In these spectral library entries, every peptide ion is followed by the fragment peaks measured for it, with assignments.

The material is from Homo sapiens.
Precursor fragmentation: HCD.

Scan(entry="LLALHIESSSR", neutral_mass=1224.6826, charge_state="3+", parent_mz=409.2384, mz=np.array([110.072, 136.077, 138.067, 157.135, 165.056, 166.062, 175.120, 182.082, 185.130, 199.182, 223.157, 227.177, 234.125, 251.152, 304.179, 322.190, 338.148, 349.184, 362.184, 364.237, 399.202, 407.280, 435.274, 436.219, 451.237, 464.749, 482.748, 500.268, 520.366, 547.251, 548.366, 556.810, 564.321, 565.261, 631.372, 635.358, 660.332, 678.346, 815.407, 928.495]), i=np.array([362, 63, 36, 150, 43, 30, 63, 81, 92, 545, 176, 117, 25, 242, 95, 401, 30, 41, 23, 25, 43, 73, 136, 243, 41, 227, 74, 544, 25, 53, 44, 382, 61, 759, 36, 22, 29, 1000, 294, 55]), annotation=["immonium H", "", "", "internal-LA-CO", "", "", "y1", "", "internal-LA", "a2", "internal-LH-CO", "b2", "", "internal-LH", "", "internal-ALH", "", "y3", "", "internal-LHI", "y7-H2O++", "", "internal-LALH", "y4", "", "y8++", "", "y9++", "", "y5-H2O", "", "y10++", "", "y5", "", "", "y6-H2O", "y6", "y7", "y8"])
Certainty: confident

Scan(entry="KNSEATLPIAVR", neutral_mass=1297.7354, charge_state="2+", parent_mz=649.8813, mz=np.array([120.082, 129.103, 136.077, 175.121, 202.084, 208.110, 209.094, 226.121, 243.148, 249.125, 330.179, 331.127, 345.228, 459.222, 512.251, 524.805, 530.264, 538.338, 555.366, 613.302, 631.311, 632.367, 632.859, 640.875, 641.369, 668.453, 709.360, 726.386, 727.363, 744.399, 769.500, 840.537, 969.579, 1038.601, 1056.615, 1152.635, 1153.632, 1170.658, 1180.655, 1181.627]), i=np.array([67, 738, 31, 175, 31, 62, 96, 158, 184, 27, 27, 47, 62, 66, 27, 30, 57, 48, 712, 27, 54, 102, 30, 274, 496, 241, 26, 29, 51, 104, 505, 682, 290, 70, 1000, 57, 71, 911, 26, 192]), annotation=["", "", "", "y1", "internal-NS", "", "", "b2-NH3", "b2", "", "b3", "internal-NSE", "y3", "b4", "b5-H2O", "", "b5", "y5-NH3", "y5", "b6-H2O", "b6", "", "", "prec-H2O++", "prec-NH3++", "y6", "", "b7-H2O", "b7-NH3", "b7", "y7", "y8", "y9", "y10-H2O", "y10", "", "y11-NH3", "y11", "", ""])
Certainty: confident

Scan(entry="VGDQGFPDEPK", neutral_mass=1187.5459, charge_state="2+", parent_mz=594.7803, mz=np.array([101.071, 110.072, 120.081, 129.102, 130.087, 133.061, 136.076, 141.102, 147.113, 157.097, 159.113, 169.097, 173.056, 175.119, 182.190, 187.108, 213.087, 226.155, 244.093, 244.166, 272.124, 289.151, 301.114, 342.130, 355.198, 369.177, 373.208, 450.217, 501.251, 585.288, 633.325, 732.358, 789.378, 833.404, 900.412, 904.441, 917.437, 1001.495, 1032.464, 1089.485]), i=np.array([127, 65, 129, 238, 63, 118, 126, 108, 147, 167, 135, 113, 68, 81, 441, 114, 64, 104, 144, 641, 205, 163, 132, 165, 172, 61, 88, 79, 241, 1000, 106, 172, 558, 119, 168, 118, 91, 60, 92, 350]), annotation=["immonium Q", "", "immonium F", "a2", "y1-NH3", "", "", "", "y1", "b2", "", "", "internal-GD", "", "", "", "internal-PD", "y2-H2O", "internal-DQ", "y2", "b3", "", "internal-GDQ", "internal-PDE", "y3-H2O", "", "y3", "y8-H2O++", "", "y5", "", "y6", "y7", "", "y8-NH3", "", "y8", "", "y9", "y10"])
Certainty: confident

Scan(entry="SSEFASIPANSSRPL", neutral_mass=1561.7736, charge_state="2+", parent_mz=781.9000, mz=np.array([157.061, 169.134, 175.073, 229.156, 286.105, 288.136, 304.115, 329.086, 351.068, 364.151, 421.233, 433.176, 451.183, 468.213, 486.219, 504.213, 522.220, 523.258, 523.761, 535.779, 573.236, 591.245, 609.254, 613.312, 633.293, 636.322, 673.369, 704.327, 721.332, 732.385, 824.435, 841.458, 849.386, 954.544, 983.545, 1006.556, 1041.576, 1045.509, 1070.558, 1112.608]), i=np.array([19, 27, 23, 27, 67, 20, 47, 33, 20, 22, 19, 18, 27, 45, 47, 35, 34, 22, 28, 23, 24, 48, 25, 31, 47, 24, 21, 48, 30, 46, 25, 1000, 77, 73, 18, 23, 171, 22, 30, 91]), annotation=["b2-H2O", "", "b2", "y2", "b3-H2O", "", "b3", "", "", "internal-SEF", "y8++", "b4-H2O", "b4", "", "", "b5-H2O", "b5", "", "", "", "", "b6-H2O", "b6", "internal-PANSSR", "", "", "y6", "b7-H2O", "", "", "y8-NH3", "y8", "", "y9", "", "", "y10", "", "", "y11"])
Certainty: confident